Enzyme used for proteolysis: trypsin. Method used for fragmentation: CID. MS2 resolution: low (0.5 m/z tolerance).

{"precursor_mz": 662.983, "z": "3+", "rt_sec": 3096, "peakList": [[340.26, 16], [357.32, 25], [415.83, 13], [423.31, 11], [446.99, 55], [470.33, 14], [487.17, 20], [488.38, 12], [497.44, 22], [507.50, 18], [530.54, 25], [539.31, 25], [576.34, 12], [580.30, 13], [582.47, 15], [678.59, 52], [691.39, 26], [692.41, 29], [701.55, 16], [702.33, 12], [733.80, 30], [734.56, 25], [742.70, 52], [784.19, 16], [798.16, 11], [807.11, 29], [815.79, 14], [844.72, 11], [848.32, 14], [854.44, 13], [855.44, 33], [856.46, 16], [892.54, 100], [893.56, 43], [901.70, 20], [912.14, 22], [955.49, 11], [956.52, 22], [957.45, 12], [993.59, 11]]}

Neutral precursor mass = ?
Using (m/z − 1.00728) × 3, the mass is 1985.927 Da.

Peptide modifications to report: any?
Yes, specifically oxidation on M6 and oxidation on M9.

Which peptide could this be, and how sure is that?
QGGGGM(ox)QSM(ox)QTPTSHLPIK - almost certain

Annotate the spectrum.
- y3, 357.32
- y4, 470.33
- y8, 892.54
- y8 2+, 446.99
- y9, 993.59
- y9 2+, 497.44
- y12 2+, 678.59
- y13 2+, 742.70
- y15 2+, 844.72
- y16 3+, 582.47
- y17 2+, 901.70
- b6-NH3, 487.17
- b9-H2O, 848.32
- b17-H2O 2+, 855.44
- b18-H2O 2+, 912.14
- y3-NH3 or b5-NH3, 340.26
- b16-H2O 2+ or y14-H2O 2+, 807.11
- b16 2+ or y14 2+, 815.79
- y8 isotope, 893.56

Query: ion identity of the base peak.
The signal at m/z 892.54 corresponds to y8, namely the last 8 residues (PTSHLPIK), charge 1+.